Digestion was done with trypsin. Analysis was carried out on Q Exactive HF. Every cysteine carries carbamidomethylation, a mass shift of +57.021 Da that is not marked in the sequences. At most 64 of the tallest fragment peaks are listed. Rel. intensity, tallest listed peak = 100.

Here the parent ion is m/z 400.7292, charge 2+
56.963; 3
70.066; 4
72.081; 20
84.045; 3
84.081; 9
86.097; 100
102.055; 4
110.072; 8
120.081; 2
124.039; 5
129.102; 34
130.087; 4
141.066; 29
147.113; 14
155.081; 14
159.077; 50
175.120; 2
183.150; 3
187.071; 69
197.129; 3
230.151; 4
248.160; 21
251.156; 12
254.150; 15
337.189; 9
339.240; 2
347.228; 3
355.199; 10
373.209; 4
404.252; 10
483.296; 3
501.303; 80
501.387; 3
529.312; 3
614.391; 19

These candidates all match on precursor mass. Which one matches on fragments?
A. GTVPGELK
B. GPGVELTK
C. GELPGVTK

Option C, GELPGVTK.

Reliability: very high
Marked peaks:
ion	m/z
immonium P	70.066
immonium V	72.081
immonium E-18	84.045
immonium K-17	84.081
immonium L/I	86.097
immonium E	102.055
y1-18	129.102
y1-17	130.087
y1	147.113
int. PG	155.081
a2	159.077
b2	187.071
y2-18	230.151
y2	248.160
y5^2	251.156
int. PGV	254.150
y3	347.228
int. PGVT	355.199
y4	404.252
y5-18	483.296
y5	501.303
y6	614.391